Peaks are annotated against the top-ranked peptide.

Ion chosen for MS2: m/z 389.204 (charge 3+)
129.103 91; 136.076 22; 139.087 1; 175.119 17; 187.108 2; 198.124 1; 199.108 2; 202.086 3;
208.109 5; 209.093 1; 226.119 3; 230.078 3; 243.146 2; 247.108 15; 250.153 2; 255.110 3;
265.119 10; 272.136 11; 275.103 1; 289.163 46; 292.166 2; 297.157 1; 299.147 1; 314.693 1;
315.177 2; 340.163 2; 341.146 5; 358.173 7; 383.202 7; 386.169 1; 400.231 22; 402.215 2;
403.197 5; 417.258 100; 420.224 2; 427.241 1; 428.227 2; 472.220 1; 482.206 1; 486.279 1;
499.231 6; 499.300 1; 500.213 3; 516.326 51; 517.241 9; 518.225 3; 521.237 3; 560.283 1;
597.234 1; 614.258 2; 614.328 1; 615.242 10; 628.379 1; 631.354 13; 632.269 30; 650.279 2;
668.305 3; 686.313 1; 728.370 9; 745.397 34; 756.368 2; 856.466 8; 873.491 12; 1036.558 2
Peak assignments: 175.119 [y(1)], 289.163 [y(2)], 417.258 [y(3)], 516.326 [y(4)], 631.354 [y(5)], 745.397 [y(6)], 873.491 [y(7)], 1036.558 [y(8)], 650.279 [b(5)], 272.136 [y(2)-NH3], 400.231 [y(3)-NH3], 499.300 [y(4)-NH3], 250.153 [y(4)-NH3 2+], 614.328 [y(5)-NH3], 728.370 [y(6)-NH3], 856.466 [y(7)-NH3], 275.103 [b(2)-H2O], 403.197 [b(3)-H2O], 517.241 [b(4)-H2O], 518.225 [b(4)-NH3], 632.269 [b(5)-H2O], 265.119 [a(2)], 383.202 [precursor-H2O 3+], 230.078 [int ND], 243.146 [int KN], 292.166 [int YK], 358.173 [int KND], 521.237 [int YKND], 136.076 [Y immonium]
Top candidate: EYKNDVKNR
Estimated confidence: 99%
Chemical formula: C49H80N16O17
Calculated monoisotopic mass: 1164.5887 Da
Share of listed intensity explained: 71%
Bonds covered: 8 of 8
Organism: Homo sapiens
Order taken from the database: none

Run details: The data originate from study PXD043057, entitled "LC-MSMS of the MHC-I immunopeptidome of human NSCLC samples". Organism(s): Homo sapiens. Experimental condition: material: lung tumor tissue; clinical group: non-small cell lung carcinoma; extract: MHC class I immunoprecipitation (W6/32), eluted peptides. There was no protease digestion in this experiment. Recorded on orbitrap.